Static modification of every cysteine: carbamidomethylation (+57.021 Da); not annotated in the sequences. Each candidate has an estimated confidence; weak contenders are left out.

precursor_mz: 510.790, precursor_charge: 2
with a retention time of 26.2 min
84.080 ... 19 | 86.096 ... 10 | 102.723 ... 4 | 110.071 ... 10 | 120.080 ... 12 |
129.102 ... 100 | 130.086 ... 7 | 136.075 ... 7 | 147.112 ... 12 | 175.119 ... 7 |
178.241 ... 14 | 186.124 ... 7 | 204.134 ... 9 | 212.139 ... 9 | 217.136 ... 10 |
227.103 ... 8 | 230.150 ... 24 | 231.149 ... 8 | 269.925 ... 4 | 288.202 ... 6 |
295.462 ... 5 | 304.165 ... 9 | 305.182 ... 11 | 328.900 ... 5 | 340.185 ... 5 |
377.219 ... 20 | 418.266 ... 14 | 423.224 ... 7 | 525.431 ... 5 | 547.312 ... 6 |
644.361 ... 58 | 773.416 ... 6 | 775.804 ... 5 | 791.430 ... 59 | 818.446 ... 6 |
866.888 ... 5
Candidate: TKFPELTGK (99%)
Formula: C47H77N11O14
Share of listed intensity explained: 77%
Bonds covered: 7 of 8
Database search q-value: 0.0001
From protein: Serine hydroxymethyltransferase (glyA, A0A2G8I1R4)
Position in protein: 331-339
What each peak is: {"immonium K-NH3": 84.080, "immonium L/I": 86.096, "immonium F": 120.080, "y1-H2O+": 129.102, "y1-NH3+": 130.086, "y1+": 147.112, "y2-H2O+": 186.124, "y2+": 204.134, "b2-H2O+": 212.139, "PE internal": 227.103, "b2+": 230.150, "y3+": 305.182, "PEL internal": 340.185, "b3+": 377.219, "y4+": 418.266, "y5+": 547.312, "y6+": 644.361, "y7-H2O+": 773.416, "y7+": 791.430}

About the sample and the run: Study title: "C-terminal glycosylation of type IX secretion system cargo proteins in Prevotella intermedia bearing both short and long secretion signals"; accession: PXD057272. The analysed material came from Prevotella intermedia ATCC 25611 = DSM 20706. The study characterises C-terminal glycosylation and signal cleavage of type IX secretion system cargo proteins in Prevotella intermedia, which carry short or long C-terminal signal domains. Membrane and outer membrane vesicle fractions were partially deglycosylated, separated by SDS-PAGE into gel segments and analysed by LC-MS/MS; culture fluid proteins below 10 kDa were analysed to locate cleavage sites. Conditions of this sample: strain: ATCC 25611; medium: brain-heart infusion and tryptic soy broth with hemin, vitamin K and cysteine; time: 24 h growth. Digestion: trypsin. Mass spectrometer used: Orbitrap Fusion Lumos.